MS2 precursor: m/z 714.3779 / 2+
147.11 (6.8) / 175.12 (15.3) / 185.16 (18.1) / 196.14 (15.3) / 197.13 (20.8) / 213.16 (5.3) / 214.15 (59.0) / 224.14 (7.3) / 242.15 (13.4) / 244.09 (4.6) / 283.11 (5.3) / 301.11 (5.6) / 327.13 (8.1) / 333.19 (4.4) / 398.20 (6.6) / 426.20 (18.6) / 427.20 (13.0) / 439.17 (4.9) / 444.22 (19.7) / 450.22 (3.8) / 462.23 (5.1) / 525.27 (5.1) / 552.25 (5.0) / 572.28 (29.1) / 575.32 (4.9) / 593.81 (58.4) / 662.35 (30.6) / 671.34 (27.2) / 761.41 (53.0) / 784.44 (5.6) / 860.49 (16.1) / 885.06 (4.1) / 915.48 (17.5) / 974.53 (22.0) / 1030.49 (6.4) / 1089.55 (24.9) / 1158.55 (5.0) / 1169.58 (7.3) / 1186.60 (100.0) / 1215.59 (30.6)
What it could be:
1. LVGGADMIVGAPGDR (90%)
Calculated mass: 1426.7238 Da
Intensity explained: 31%
Backbone bonds with an ion: 9 of 14
Organism: Bdellovibrio bacteriovorus
Order not fixed by the main ion series: L1-V2, G4-A5, G10-A11, P12-D14
Peak labels:
147.11 (6.8) <?> / 175.12 (15.3) <y1> / 185.16 (18.1) <a2> / 196.14 (15.3) <?> / 197.13 (20.8) <?> / 213.16 (5.3) <b2> / 214.15 (59.0) <?> / 224.14 (7.3) <?> / 242.15 (13.4) <?> / 244.09 (4.6) <GAD internal> / 283.11 (5.3) <?> / 301.11 (5.6) <GGAD internal> / 327.13 (8.1) <?> / 333.19 (4.4) <?> / 398.20 (6.6) <?> / 426.20 (18.6) <y4-18> / 427.20 (13.0) <y4-17> / 439.17 (4.9) <?> / 444.22 (19.7) <y4> / 450.22 (3.8) <?> / 462.23 (5.1) <?> / 525.27 (5.1) <?> / 552.25 (5.0) <?> / 572.28 (29.1) <y6> / 575.32 (4.9) <?> / 593.81 (58.4) <?> / 662.35 (30.6) <?> / 671.34 (27.2) <y7> / 761.41 (53.0) <?> / 784.44 (5.6) <y8> / 860.49 (16.1) <?> / 885.06 (4.1) <?> / 915.48 (17.5) <y9> / 974.53 (22.0) <?> / 1030.49 (6.4) <y10> / 1089.55 (24.9) <?> / 1158.55 (5.0) <y12> / 1169.58 (7.3) <?> / 1186.60 (100.0) <?> / 1215.59 (30.6) <y13>

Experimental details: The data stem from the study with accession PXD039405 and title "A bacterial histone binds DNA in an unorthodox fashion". Sample conditions: organism: Bdellovibrio bacteriovorus; material: cells; extract: whole cell extract; method: Q Exactive, HCD, 120 min gradient. Protease used: trypsin. The fragments were produced by HCD.